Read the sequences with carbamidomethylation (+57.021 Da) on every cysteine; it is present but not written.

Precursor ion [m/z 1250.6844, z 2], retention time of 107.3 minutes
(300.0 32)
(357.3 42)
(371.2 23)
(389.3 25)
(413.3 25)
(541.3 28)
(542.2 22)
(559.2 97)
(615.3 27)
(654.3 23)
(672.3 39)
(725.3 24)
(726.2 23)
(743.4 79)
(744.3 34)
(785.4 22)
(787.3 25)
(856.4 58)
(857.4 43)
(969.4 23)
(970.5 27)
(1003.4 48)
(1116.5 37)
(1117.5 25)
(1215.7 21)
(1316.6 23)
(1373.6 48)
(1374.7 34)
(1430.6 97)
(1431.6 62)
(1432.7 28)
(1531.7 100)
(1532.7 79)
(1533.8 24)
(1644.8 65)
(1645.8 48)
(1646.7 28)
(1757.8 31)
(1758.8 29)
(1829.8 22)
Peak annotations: 389.3 is y3, 559.2 is y5, 787.3 is y7, 1003.4 is y9, 1116.5 is y10, 1215.7 is y11, 1316.6 is y12, 1373.6 is y13, 1430.6 is y14, 1531.7 is y15, 1644.8 is y16, 1757.8 is y17, 672.3 is b6, 743.4 is b7, 856.4 is b8, 969.4 is b9, 371.2 is y3-H2O, 654.3 is b6-H2O, 725.3 is b7-H2O, 541.3 is y5-H2O or b5-H2O, 744.3 is b7 isotope, 1117.5 is y10 isotope, 1374.7 is y13 isotope, 1431.6 is y14 isotope, 1532.7 is y15 isotope, 1645.8 is y16 isotope, 1758.8 is y17 isotope
Proposed peptide: AMLQDIAILTGGTVISEEVGLELK, probability 99%
Modifications: none
Error: +1.5 ppm
Stretches of unproven order: A1-I6, S16-E17, E18-V19, G20-L21, E22-K24

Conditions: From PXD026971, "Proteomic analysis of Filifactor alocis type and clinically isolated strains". The sample derives from Filifactor alocis. Digestion: trypsin. Which instrument and fragmentation? Orbitrap Fusion and HCD. Fragment tolerance: 0.5 m/z.